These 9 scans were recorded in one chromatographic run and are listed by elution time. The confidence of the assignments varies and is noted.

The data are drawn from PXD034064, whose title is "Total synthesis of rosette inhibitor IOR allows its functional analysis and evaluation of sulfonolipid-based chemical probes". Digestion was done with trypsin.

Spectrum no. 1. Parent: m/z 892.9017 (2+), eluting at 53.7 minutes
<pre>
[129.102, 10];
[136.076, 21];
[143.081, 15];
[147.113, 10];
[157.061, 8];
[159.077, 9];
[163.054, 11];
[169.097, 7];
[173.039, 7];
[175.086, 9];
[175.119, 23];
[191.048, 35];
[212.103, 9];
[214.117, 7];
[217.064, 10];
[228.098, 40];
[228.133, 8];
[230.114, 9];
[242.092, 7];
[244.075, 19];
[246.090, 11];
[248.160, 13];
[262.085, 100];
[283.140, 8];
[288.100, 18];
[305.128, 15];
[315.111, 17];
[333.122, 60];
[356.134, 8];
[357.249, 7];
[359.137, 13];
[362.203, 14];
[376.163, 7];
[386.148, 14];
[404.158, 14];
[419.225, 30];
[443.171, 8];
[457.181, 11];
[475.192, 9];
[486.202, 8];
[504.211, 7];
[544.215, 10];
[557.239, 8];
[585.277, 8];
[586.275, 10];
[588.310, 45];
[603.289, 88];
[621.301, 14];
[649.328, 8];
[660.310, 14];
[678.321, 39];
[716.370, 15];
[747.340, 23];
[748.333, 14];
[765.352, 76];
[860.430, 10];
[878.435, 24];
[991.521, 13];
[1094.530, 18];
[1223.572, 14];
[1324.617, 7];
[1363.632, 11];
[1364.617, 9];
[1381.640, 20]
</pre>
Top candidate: SCAAAGTECLISGW[+15.9949]GNTK
Confidence: 0.40
Peaks accounted for: b3 = 262.085 | y5-H2O = 603.289 | y7 = 765.352 | b4 = 333.122 | y6 = 678.321 | b2 = 191.048 | y4 = 419.225 | y8 = 878.435 | y7-H2O = 747.340 | y13 = 1381.640 | b3-H2O = 244.075 | y10 = 1094.530 | b4-H2O = 315.111 | int AA = 143.081 | a4 = 305.128 | b5-H2O = 386.148 | y3 = 362.203 | y5 = 621.301 | b5 = 404.158 | y7-NH3 = 748.333 | y6-H2O = 660.310 | y11 = 1223.572 | y2 = 248.160 | y9 = 991.521 | y13-H2O = 1363.632 | a2 = 163.054 | int CAA = 246.090 | b7-H2O = 544.215 | y8-H2O = 860.430 | y1 = 147.113 | y1-H2O = 129.102 | int AGT-H2O = 212.103 | int W[+15.9949]GNT = 475.192 | y13-NH3 = 1364.617 | int AGT = 230.114 | int GT = 159.077 | b6-H2O = 443.171 | a5 = 376.163 | b2-H2O = 173.039 | y12 = 1324.617 | int AAA = 214.117

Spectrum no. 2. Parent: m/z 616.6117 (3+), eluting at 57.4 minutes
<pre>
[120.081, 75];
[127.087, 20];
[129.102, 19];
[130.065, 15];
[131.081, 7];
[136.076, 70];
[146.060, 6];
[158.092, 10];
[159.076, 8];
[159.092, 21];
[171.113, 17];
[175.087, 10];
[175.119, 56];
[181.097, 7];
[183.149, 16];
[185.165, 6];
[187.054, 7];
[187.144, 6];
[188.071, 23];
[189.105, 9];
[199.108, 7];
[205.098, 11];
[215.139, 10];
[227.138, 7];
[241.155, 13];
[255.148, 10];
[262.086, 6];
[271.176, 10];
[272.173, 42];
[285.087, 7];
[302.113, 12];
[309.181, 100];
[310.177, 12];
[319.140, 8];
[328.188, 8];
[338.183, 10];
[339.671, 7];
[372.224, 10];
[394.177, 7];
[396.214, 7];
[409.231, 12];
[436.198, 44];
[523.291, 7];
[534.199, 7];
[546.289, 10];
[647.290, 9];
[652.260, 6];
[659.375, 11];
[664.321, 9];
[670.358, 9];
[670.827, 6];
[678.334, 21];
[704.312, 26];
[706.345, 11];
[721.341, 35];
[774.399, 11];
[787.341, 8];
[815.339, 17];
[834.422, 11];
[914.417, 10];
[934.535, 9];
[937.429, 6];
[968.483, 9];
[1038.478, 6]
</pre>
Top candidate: ASNNM[+15.9949]YLTCLGGK[+43.0058]GTCR
Confidence: 0.40
Peaks accounted for: imm. Y = 136.076 | y1 = 175.119 | y4 = 436.198 | y7 = 721.341 | y7-NH3 = 704.312 | y8 = 834.422 | y1-NH3 = 158.092 | y6 = 664.321 | y6-NH3 = 647.290 | b2 = 159.076 | b5 = 534.199 | a2 = 131.081 | int GTC = 262.086 | y10 = 1038.478 | y9 = 937.429

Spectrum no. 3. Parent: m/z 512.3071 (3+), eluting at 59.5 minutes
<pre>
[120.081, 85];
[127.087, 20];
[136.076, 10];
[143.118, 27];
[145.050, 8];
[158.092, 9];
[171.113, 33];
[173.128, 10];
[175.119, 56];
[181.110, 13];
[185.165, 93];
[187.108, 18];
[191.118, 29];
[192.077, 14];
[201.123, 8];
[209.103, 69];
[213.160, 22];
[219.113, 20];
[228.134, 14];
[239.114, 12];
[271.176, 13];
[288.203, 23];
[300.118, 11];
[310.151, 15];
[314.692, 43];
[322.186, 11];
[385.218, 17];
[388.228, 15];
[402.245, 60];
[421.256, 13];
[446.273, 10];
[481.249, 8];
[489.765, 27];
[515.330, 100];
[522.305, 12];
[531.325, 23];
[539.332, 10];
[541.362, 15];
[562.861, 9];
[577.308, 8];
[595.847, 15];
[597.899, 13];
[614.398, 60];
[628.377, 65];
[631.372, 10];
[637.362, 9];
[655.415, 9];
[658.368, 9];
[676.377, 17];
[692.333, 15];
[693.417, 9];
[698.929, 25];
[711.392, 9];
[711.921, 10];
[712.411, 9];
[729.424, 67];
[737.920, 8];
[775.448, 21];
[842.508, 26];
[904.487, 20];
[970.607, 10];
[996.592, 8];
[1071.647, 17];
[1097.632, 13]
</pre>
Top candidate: VIAHTK(+43.01)IDVLNLR
Confidence: 0.90
Peaks accounted for: y4 = 515.330 | a2 = 185.165 | int AH = 209.103 | y6 = 729.424 | y5 = 614.398 | y3 = 402.245 | y1 = 175.119 | y7 = 842.508 | y2 = 288.203 | b2 = 213.160 | b8-NH3 = 904.487 | y3-NH3 = 385.218 | b6-NH3 = 676.377 | int AHT = 310.151 | int LN = 228.134 | y2-NH3 = 271.176 | y9-NH3 = 1097.632 | int AH-CO = 181.110 | b4 = 421.256 | b5 = 522.305 | int HT = 239.114 | int IAH = 322.186 | y1-NH3 = 158.092 | int AHTK(+43.01) = 481.249 | y8-NH3 = 996.592

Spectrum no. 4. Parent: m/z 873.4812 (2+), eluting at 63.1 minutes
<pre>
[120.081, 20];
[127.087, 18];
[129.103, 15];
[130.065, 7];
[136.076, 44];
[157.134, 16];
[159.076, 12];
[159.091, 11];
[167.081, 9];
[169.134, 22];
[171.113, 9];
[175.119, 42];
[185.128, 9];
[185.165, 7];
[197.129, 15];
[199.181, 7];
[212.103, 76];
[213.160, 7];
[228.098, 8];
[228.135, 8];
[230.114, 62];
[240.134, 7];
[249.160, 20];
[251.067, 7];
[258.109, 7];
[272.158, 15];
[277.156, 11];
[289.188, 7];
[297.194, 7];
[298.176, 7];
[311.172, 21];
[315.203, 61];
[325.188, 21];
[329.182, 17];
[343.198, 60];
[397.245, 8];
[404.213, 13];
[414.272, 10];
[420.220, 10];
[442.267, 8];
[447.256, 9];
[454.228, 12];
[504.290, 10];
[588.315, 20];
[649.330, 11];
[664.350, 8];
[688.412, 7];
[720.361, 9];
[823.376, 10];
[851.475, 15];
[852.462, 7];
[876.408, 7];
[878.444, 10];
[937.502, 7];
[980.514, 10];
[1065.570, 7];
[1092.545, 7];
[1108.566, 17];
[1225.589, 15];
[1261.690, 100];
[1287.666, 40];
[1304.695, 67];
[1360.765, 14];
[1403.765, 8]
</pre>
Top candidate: ASAIVPVQEYAITGK(+43.01)R
Confidence: 0.90
Peaks accounted for: b3-H2O = 212.103 | y11 = 1304.695 | b3 = 230.114 | a4 = 315.203 | b4 = 343.198 | imm. Y = 136.076 | y1 = 175.119 | y11-NH3 = 1287.666 | int VP-CO = 169.134 | b4-H2O = 325.188 | y9 = 1108.566 | int AI-CO = 157.134 | y7 = 851.475 | int SAI = 272.158 | int VP = 197.129 | int PVQE = 454.228 | b2 = 159.076 | y4 = 504.290 | y8 = 980.514 | a5 = 414.272 | int AI = 185.128 | y12 = 1403.765 | b5 = 442.267 | int VQ = 228.135 | int IV-CO = 185.165 | int QE = 258.109 | int IV = 213.160 | y6 = 688.412

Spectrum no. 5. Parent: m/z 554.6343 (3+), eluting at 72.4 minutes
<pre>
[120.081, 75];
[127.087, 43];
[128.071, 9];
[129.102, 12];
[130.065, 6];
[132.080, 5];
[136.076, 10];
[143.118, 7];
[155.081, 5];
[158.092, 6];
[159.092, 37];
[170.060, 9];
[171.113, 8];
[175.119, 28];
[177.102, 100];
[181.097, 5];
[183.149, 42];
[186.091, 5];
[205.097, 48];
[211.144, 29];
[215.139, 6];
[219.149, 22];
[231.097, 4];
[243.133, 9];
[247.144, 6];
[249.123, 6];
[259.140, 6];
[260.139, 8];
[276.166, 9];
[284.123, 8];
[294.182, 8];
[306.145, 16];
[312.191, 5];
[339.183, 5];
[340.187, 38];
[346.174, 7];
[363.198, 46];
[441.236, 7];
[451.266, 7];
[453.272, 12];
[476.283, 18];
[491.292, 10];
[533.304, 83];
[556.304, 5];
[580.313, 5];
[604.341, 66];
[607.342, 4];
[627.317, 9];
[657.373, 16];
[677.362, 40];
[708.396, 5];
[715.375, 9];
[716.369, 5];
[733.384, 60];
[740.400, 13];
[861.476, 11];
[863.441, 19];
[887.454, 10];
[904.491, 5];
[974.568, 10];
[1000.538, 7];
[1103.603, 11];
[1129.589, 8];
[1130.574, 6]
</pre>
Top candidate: unidentified

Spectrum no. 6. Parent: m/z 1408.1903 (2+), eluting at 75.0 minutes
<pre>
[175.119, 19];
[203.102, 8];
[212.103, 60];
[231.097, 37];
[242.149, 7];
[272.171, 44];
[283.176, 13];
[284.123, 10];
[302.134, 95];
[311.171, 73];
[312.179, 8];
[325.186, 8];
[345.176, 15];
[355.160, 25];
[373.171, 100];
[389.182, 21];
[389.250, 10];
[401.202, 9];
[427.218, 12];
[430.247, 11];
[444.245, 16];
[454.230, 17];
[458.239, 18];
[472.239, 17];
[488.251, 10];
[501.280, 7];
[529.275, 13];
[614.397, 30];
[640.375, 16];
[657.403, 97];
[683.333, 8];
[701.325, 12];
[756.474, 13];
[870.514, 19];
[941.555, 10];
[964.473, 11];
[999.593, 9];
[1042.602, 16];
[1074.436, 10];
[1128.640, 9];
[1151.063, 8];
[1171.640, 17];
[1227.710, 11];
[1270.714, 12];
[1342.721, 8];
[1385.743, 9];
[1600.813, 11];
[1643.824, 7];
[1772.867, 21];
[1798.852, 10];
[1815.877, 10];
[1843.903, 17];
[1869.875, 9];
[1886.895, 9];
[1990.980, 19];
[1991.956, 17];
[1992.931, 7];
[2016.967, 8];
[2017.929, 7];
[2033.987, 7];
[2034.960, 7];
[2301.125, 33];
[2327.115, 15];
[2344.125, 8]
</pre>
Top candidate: TEAAVPNVFAGDEEDVETANVPK(+43.01)TLR
Confidence: 0.90
Peaks accounted for: b4 = 373.171 | y5 = 657.403 | b3 = 302.134 | int VPN = 311.171 | int PN = 212.103 | b2 = 231.097 | b4-H2O = 355.160 | y7 = 870.514 | y1 = 175.119 | int PNVF = 458.239 | b5-H2O = 454.230 | y10 = 1171.640 | b5 = 472.239 | y5-NH3 = 640.375 | y9 = 1042.602 | a5 = 444.245 | a4 = 345.176 | y21-NH3 = 2327.115 | int PNVFA = 529.275 | y6 = 756.474 | y11 = 1270.714 | y3 = 389.250 | y16-NH3 = 1798.852 | y16 = 1815.877 | b3-H2O = 284.123 | y8 = 941.555 | y17-NH3 = 1869.875 | y17 = 1886.895 | int VETA = 401.202 | y12 = 1385.743 | y18-NH3 = 2016.967 | a2 = 203.102 | b7 = 683.333 | y21 = 2344.125 | y18 = 2033.987 | y14 = 1643.824 | int AAV = 242.149

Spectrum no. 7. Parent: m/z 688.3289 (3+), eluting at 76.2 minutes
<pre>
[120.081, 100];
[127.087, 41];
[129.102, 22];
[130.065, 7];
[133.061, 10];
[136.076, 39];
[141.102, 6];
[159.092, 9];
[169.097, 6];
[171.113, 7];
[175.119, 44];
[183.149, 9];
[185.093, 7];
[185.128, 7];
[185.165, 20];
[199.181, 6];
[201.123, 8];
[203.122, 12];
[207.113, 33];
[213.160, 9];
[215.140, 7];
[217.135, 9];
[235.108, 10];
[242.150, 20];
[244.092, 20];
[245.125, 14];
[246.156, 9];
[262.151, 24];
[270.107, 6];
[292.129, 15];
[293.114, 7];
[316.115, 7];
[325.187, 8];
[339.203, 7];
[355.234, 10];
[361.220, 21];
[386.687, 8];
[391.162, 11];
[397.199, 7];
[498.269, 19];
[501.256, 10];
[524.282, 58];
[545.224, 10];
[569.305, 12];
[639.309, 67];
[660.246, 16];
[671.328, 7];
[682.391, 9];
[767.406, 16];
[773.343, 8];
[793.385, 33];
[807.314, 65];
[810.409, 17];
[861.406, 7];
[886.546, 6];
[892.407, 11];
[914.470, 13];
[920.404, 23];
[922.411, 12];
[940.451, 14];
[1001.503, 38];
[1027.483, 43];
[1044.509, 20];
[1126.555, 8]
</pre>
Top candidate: unassigned

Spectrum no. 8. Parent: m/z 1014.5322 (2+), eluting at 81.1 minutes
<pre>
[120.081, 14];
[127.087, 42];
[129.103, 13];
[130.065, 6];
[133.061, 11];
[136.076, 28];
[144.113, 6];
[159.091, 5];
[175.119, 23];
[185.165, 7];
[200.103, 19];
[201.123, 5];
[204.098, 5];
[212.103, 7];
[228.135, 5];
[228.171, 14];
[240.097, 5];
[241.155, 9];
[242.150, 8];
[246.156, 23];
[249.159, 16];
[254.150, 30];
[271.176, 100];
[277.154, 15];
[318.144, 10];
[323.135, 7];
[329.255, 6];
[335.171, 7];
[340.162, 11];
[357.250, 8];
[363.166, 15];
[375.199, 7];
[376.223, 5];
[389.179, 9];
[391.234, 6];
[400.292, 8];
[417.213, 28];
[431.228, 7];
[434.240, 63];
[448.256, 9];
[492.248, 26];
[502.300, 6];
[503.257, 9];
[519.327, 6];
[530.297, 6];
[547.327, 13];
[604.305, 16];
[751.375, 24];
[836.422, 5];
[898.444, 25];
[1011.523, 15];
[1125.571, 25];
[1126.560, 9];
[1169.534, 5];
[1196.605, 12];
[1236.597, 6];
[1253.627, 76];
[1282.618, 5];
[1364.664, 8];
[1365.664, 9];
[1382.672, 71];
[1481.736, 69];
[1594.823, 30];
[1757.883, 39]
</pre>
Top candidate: VK(+43.01)YIVEGANLFFTQEAR
Confidence: 0.85
Competing matches: (+43.01)-VKYIVEGANLFFTQEAR 0.05
The fragments leave the site open.
Peaks accounted for, assuming the first: b2 = 271.176 | y11 = 1253.627 | y12 = 1382.672 | y13 = 1481.736 | b3 = 434.240 | y15 = 1757.883 | y14 = 1594.823 | b2-NH3 = 254.150 | b3-NH3 = 417.213 | imm. Y = 136.076 | y9 = 1125.571 | y7 = 898.444 | y6 = 751.375 | y1 = 175.119 | y2 = 246.156 | y5 = 604.305 | int YI-CO = 249.159 | int YI = 277.154 | y8 = 1011.523 | imm. F = 120.081 | b4 = 547.327 | y10 = 1196.605 | y12-H2O isotope = 1365.664 | y4 = 503.257 | int K(+43.01)YI = 448.256 | y12-H2O = 1364.664 | y3 = 375.199 | int K(+43.01)Y = 335.171 | y11-NH3 = 1236.597 | a4 = 519.327 | b4-NH3 = 530.297 | int YIV = 376.223 | int NL = 228.135

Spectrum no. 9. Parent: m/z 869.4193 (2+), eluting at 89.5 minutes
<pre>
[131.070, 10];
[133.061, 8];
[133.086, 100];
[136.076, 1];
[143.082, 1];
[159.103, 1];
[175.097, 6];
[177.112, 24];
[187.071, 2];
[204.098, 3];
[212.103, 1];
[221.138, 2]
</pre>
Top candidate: VCNYVN[+0.9840]WIQQTIAAN
Confidence: 0.20
Competing matches: VCN[+0.9840]YVNWIQQTIAAN 0.20; VCNYVNWIQ[+0.9840]QTIAAN 0.05; VCNYVNWIQQ[+0.9840]TIAAN 0.05
The fragments leave the site open.
Peaks accounted for, assuming the first: y1 = 133.061 | y2 = 204.098 | y2-NH3 = 187.071 | imm. Y = 136.076